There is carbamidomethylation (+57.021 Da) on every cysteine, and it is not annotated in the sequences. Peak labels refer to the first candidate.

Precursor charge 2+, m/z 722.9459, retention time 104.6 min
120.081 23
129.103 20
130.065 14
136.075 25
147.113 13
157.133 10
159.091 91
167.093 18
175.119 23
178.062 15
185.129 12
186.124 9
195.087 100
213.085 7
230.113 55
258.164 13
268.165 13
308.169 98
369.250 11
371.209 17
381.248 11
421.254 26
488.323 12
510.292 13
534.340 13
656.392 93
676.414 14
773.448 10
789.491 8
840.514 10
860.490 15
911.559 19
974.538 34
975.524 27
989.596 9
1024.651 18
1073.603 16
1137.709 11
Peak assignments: y1 +K at 147.113; y6 at 656.392; y8 +AI at 840.514; y9 +A at 911.559; y10 +L at 1024.651; y11 +L at 1137.709; b2 +GH at 195.087; b3 +L at 308.169; b4 +L at 421.254; b5 +L at 534.340; b7 +AA at 676.414; b8 +I at 789.491; y1-H2O at 129.103; a2 at 167.093; LA-CO internal at 157.133; LA internal at 185.129; IPG internal at 268.165; LLAA internal at 369.250; IPGL internal at 381.248; PGLLE internal at 510.292
Likeliest peptide: GHLLLAAIPGLLEK
Conf.: 99%
Modifications: none | Chemical formula: C68H117N17O17 | Calculated mass: 1443.8813 Da | Error: -2.8 ppm | Cleavages seen: 8 of 13 | Protein's organism: Rattus norvegicus | Precursor neutral mass: 1443.877 Da | Stretches of unproven order: G1-H2, P9-E13

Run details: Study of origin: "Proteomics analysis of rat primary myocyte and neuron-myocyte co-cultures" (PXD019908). Species of origin: Rattus norvegicus. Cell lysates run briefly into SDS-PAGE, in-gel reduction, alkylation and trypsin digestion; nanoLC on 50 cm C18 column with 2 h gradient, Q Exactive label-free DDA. Recorded for this sample: material: neonatal cardiomyocyte and sympathetic neuron co-culture cells; treatment: co-culture with sympathetic stellate neurons. Peptides were generated by digestion with trypsin. Data acquired on Q Exactive.